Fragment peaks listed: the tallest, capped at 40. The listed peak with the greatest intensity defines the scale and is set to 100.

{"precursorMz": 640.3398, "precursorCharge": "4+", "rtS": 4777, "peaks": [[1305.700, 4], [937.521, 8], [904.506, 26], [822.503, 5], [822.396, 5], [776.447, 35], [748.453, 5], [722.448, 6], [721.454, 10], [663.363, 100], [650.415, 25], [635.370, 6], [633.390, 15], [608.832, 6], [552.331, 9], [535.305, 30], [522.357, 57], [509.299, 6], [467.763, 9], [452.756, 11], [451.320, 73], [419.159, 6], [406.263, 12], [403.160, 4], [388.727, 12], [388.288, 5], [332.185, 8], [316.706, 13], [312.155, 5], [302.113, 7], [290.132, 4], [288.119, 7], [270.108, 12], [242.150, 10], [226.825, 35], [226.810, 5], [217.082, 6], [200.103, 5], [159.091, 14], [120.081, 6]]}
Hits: {"[TMTpro]-TEQLQLDTAMWDTAQAK[TMTpro]": "high"}
Error: -1.7 ppm; Backbone bonds with an ion: 11 of 16; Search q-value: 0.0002; Observed mass: 2557.330 Da; Stretches of unproven order: L6-W11
Labelled peaks: 451.320 is y(1) | 522.357 is y(2) | 650.415 is y(3) | 721.454 is y(4) | 822.503 is y(5) | 937.521 is y(6) | 406.263 is b(1) | 535.305 is b(2) | 663.363 is b(3) | 776.447 is b(4) | 904.506 is b(5) | 633.390 is y(3)-NH3 | 635.370 is a(3) | 748.453 is a(4) | 200.103 is AQ internal | 217.082 is DT internal | 242.150 is QL internal | 270.108 is DTA-H2O internal | 288.119 is DTA internal | 302.113 is WD internal | 403.160 is WDT internal | 419.159 is DTAM internal | 159.091 is immonium W

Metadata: enzyme=trypsin. The mass spectrometer used for acquisition was Orbitrap Fusion Lumos.